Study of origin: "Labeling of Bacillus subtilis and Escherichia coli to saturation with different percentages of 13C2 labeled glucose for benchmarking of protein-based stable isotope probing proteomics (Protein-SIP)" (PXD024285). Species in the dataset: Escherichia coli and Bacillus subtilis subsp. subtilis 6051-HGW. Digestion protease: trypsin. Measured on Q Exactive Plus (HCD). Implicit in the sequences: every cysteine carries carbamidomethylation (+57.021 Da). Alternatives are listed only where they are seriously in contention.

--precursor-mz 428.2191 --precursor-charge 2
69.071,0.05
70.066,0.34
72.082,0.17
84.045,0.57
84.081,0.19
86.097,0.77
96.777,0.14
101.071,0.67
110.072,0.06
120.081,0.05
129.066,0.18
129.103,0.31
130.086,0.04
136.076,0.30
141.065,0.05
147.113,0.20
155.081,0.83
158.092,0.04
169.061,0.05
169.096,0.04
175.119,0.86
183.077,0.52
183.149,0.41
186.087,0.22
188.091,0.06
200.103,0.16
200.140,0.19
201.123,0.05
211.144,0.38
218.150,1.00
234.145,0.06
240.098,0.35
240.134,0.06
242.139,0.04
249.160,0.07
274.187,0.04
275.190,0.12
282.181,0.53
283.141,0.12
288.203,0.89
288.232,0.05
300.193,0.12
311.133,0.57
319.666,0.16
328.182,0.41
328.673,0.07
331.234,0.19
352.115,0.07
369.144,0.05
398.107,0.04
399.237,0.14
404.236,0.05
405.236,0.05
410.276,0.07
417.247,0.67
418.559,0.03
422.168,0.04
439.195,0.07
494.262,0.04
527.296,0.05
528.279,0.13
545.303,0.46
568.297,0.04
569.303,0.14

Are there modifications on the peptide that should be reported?
Yes, the following: cyclisation to pyroglutamate on the N-terminus.

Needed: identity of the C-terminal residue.
Arginine, R.

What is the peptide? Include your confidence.
[Gln->pyro-Glu]-QAQQELR
Confidence in the match: very high

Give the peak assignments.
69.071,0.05 unknown
70.066,0.34 unknown
72.082,0.17 unknown
84.045,0.57 a(1)+
84.081,0.19 unknown
86.097,0.77 imm(L/I)
96.777,0.14 unknown
101.071,0.67 imm(Q)
110.072,0.06 unknown
120.081,0.05 unknown
129.066,0.18 unknown
129.103,0.31 unknown
130.086,0.04 unknown
136.076,0.30 unknown
141.065,0.05 unknown
147.113,0.20 unknown
155.081,0.83 a(2)+
158.092,0.04 y(1)-NH3+
169.061,0.05 unknown
169.096,0.04 unknown
175.119,0.86 y(1)+
183.077,0.52 b(2)+
183.149,0.41 unknown
186.087,0.22 unknown
188.091,0.06 unknown
200.103,0.16 internal AQ
200.140,0.19 unknown
201.123,0.05 unknown
211.144,0.38 unknown
218.150,1.00 unknown
234.145,0.06 unknown
240.098,0.35 unknown
240.134,0.06 unknown
242.139,0.04 unknown
249.160,0.07 unknown
274.187,0.04 unknown
275.190,0.12 unknown
282.181,0.53 unknown
283.141,0.12 a(3)+
288.203,0.89 y(2)+
288.232,0.05 unknown
300.193,0.12 unknown
311.133,0.57 b(3)+
319.666,0.16 unknown
328.182,0.41 y(5)-H2O++
328.673,0.07 y(5)-NH3++
331.234,0.19 unknown
352.115,0.07 unknown
369.144,0.05 unknown
398.107,0.04 unknown
399.237,0.14 y(3)-H2O+
404.236,0.05 unknown
405.236,0.05 unknown
410.276,0.07 unknown
417.247,0.67 y(3)+
418.559,0.03 unknown
422.168,0.04 b(4)-NH3+
439.195,0.07 b(4)+
494.262,0.04 unknown
527.296,0.05 y(4)-H2O+
528.279,0.13 y(4)-NH3+
545.303,0.46 y(4)+
568.297,0.04 unknown
569.303,0.14 unknown

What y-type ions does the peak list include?
y1, y2, y3 and y4.

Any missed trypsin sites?
No site was missed.

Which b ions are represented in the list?
b2, b3 and b4.

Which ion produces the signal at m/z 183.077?
The peak at m/z 183.077 comes from b(2)+, that is, the first 2 residues (QA), charge 1+.